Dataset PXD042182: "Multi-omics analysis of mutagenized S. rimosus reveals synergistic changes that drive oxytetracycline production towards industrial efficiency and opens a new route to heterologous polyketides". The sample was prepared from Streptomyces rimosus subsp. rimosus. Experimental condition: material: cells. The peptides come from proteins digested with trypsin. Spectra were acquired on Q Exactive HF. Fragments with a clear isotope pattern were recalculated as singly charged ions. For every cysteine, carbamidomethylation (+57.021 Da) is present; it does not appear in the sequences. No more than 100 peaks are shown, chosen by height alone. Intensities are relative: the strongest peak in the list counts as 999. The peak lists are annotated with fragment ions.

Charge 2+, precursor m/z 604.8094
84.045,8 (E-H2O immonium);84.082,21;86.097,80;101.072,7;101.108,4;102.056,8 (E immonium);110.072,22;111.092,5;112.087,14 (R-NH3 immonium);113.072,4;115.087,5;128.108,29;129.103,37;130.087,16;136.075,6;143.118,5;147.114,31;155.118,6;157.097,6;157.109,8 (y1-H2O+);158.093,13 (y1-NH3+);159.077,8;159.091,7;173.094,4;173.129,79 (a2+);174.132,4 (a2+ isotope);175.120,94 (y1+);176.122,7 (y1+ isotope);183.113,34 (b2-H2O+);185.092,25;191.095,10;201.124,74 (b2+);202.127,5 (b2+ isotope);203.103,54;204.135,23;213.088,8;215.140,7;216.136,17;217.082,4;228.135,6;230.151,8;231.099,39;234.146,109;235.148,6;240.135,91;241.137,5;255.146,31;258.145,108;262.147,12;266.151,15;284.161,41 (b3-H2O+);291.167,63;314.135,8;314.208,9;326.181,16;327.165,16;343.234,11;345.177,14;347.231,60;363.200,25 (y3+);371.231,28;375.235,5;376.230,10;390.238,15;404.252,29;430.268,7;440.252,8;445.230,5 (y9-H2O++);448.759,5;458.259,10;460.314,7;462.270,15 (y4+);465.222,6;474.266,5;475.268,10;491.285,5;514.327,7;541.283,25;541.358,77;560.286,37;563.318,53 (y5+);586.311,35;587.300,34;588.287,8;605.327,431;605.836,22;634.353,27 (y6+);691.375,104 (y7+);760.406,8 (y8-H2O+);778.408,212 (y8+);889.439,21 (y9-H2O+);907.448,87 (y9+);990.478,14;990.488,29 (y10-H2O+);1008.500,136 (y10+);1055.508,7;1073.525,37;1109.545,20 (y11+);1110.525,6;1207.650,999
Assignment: VTTESGATVTSR (99%)
Molecular formula: C48H85N15O21; Calculated mass: 1207.6044 Da; Error: -0.2 ppm; Backbone bonds with an ion: 10 of 11; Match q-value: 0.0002; From protein: Gamma-glutamylputrescine oxidoreductase (puuB1, A0ABY3YVJ4); Residues: 221-232; Stretches of unproven order: T10-S11